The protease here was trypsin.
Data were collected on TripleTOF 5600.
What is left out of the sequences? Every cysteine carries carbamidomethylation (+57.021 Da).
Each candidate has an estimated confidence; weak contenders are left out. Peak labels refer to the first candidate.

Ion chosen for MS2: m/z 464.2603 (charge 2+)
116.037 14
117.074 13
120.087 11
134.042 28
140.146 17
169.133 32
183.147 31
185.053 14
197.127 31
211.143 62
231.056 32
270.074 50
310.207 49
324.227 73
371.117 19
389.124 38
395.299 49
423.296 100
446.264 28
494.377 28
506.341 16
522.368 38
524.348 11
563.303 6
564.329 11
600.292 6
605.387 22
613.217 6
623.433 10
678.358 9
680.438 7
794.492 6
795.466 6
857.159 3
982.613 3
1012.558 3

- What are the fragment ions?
  y1 (134.042), b2 (197.127), b3 (310.207), b4 (423.296), b5 (522.368), b7 (680.438), b8 (794.492), y4-17 (389.124), y6-18 (600.292), a2 (169.133), a4 (395.299), PII internal (324.227), PIIVT internal (524.348)

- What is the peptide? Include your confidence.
  VPIIVTGND [high, 90%]; else VPLIVTGND [very low, 5%]

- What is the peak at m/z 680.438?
  The peak at m/z 680.438 belongs to b7, i.e. the first 7 residues (VPIIVTG), charge 1+.

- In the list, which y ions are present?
  y1.

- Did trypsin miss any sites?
  No.